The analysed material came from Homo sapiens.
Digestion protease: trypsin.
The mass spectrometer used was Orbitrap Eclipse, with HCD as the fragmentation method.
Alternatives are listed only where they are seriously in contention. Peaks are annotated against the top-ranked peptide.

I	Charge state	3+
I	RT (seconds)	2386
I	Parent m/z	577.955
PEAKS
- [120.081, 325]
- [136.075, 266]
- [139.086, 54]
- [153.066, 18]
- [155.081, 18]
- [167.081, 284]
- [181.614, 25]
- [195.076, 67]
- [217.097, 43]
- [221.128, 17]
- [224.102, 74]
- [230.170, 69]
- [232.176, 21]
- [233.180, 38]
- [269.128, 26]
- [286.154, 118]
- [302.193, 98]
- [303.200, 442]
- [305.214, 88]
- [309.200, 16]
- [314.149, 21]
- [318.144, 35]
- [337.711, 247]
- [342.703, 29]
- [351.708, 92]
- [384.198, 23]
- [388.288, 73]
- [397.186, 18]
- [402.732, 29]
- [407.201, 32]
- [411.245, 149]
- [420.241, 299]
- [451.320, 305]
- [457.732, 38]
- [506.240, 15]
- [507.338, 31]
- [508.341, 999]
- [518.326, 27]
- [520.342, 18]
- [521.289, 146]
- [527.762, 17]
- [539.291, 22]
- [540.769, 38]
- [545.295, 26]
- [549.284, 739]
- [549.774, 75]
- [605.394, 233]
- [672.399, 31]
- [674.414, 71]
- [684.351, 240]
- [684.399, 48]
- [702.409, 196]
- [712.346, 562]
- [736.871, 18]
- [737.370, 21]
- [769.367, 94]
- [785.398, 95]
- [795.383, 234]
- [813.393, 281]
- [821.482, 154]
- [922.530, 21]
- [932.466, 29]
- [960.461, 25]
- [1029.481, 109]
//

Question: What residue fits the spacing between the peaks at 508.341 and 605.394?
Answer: Peak-to-peak difference 97.053; matches proline (P), residue mass 97.053.

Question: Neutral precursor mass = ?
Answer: M = (m/z − 1.00728) × 3 = 1730.843 Da.

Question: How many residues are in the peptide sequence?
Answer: 9 residues.

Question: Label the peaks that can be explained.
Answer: 451.320 is y1, 508.341 is y2, 605.394 is y3, 303.200 is y3++, 420.241 is b1, 549.284 is b2, 712.346 is b3, 813.393 is b4, 960.461 is b5, 674.414 is y4-H3PO4, 337.711 is y4-H3PO4++, 821.482 is y5-H3PO4, 411.245 is y5-H3PO4++, 922.530 is y6-H3PO4, 795.383 is b4-H2O, 1029.481 is b6-H3PO4, 521.289 is a2, 684.351 is a3, 785.398 is a4, 932.466 is a5, 545.295 is p-H3PO4+++, 155.081 is int PG, 120.081 is immonium F, 136.075 is immonium Y, 305.214 is intact tag

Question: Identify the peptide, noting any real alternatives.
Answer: [+304.2071]-DEYTFS[+79.9663]PGK[+304.2071]
Certainty: 0.99

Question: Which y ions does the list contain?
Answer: y1, y2 and y3.

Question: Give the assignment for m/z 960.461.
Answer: m/z 960.461 is b5: the first 5 residues (DEYTF), charge 1+.